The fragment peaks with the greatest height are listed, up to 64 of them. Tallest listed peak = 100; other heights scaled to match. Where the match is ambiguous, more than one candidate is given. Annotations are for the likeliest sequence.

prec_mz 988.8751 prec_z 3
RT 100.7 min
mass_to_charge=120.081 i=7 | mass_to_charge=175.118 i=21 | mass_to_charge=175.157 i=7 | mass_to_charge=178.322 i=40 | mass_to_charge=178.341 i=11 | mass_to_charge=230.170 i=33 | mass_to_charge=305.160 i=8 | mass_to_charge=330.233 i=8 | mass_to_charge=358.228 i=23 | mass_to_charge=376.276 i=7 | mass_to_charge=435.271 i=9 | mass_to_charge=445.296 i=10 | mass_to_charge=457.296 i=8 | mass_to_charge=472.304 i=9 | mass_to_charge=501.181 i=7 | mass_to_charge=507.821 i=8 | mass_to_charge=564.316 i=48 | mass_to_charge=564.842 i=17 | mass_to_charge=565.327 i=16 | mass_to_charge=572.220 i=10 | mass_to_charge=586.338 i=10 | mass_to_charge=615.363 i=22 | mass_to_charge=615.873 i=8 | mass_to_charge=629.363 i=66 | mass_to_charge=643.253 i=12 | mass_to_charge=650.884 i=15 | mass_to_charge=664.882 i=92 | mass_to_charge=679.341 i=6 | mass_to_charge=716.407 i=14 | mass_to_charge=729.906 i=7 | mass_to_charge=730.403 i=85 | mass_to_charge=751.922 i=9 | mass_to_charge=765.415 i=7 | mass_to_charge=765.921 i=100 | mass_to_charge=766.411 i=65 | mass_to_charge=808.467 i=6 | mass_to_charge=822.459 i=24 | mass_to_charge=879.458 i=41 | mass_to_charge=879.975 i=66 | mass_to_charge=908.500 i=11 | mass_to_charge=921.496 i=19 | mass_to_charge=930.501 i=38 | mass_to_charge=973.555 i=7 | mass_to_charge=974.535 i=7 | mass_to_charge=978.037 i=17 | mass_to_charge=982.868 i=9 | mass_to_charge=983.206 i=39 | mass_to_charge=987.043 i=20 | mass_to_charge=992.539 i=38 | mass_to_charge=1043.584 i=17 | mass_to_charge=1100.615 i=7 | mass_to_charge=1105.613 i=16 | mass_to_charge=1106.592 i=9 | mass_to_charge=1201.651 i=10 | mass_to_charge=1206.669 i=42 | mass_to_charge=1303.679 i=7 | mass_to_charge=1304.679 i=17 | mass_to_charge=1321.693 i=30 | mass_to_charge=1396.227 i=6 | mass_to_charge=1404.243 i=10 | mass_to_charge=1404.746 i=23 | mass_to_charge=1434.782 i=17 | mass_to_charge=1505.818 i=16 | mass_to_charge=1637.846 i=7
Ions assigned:
120.08: F immonium
175.12: y1
230.17: whole tag
305.16: y2-17
330.23: a1
358.23: b1
435.27: y3
457.30: b2
472.30: b4^2
507.82: b5^2
564.32: y4
564.84: b6^2
586.34: b3
629.36: b7^2
664.88: b8^2
679.34: y5
730.40: b9^2
765.92: b10^2
822.46: b11^2
879.46: y7
879.98: b12^2
921.50: b13-18^2
930.50: b13^2
974.54: y8-18
978.04: b14-18^2
982.87: prec-18^3
983.21: prec-17^3
987.04: b14^2
992.54: y8
1043.58: b15^2
1105.61: y9
1206.67: y10
1303.68: y11-18
1304.68: y11-17
1321.69: y11
1434.78: y12
1505.82: y13
Candidate sequences:
* (+229.16)-QVEK(+229.16)ANEAMAIDTLLISDELFR 0.99
Chemical formula: C125[13C]8H220N30[15N]2O41S | Calculated mass: 2963.6044 Da | Error: -0.3 ppm | Explained intensity: 74% | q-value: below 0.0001 | Protein: Protein pelota homolog (PELO, Q9BRX2)

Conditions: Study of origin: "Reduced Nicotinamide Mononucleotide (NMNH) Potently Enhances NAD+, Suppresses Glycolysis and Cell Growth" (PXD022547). The origin of the sample is Homo sapiens. The sample: material: cultured cells. Cleavage enzyme: trypsin. These are HCD spectra acquired on Orbitrap Fusion Lumos.